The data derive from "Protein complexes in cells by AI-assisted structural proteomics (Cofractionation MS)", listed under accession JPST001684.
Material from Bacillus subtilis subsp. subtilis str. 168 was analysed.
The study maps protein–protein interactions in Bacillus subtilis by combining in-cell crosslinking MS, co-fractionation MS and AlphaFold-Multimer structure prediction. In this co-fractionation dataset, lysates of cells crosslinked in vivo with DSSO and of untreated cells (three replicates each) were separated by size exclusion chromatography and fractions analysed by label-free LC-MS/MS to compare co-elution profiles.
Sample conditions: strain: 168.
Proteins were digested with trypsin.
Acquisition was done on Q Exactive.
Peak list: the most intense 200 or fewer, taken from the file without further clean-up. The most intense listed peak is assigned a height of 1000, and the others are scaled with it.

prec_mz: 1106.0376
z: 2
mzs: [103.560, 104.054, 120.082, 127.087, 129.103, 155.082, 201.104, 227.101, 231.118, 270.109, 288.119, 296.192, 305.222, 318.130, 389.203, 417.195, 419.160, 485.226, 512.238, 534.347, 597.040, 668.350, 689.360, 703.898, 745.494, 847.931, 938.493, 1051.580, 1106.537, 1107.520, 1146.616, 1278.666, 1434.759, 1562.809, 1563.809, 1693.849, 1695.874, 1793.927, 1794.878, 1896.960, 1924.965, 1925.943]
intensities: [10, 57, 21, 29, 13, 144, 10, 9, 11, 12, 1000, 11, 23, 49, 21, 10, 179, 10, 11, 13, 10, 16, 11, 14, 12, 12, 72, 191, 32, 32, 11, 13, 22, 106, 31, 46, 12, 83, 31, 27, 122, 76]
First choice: TTDVTGIIHLPEGVEMVMPGD
How sure: 90%
Formula: C95H155N23O33S2; Error: +0.3 ppm; Share of listed intensity explained: 77%; Protein match: Elongation factor Tu (tuf, P33166); Protein positions: 337-357; Species: Bacillus subtilis; Stretches of unproven order: T1-D3, T5-H9, P11-E15, P19-D21
Peak identities:
* 288.119 = y3
* 1051.580 = b10
* 419.160 = y4
* 155.082 = int(PG)
* 1562.809 = b15
* 938.493 = b9
* 104.054 = immonium M
* 318.130 = b3
* 1693.849 = b16
* 1563.809 = b15 iso1
* 1794.878 = y17
* 127.087 = int(PG-CO)
* 389.203 = a4
* 270.109 = y3-H2O
* 231.118 = int(MV)
* 512.238 = int(PEGVE)
* 417.195 = b4
* 227.101 = int(PE)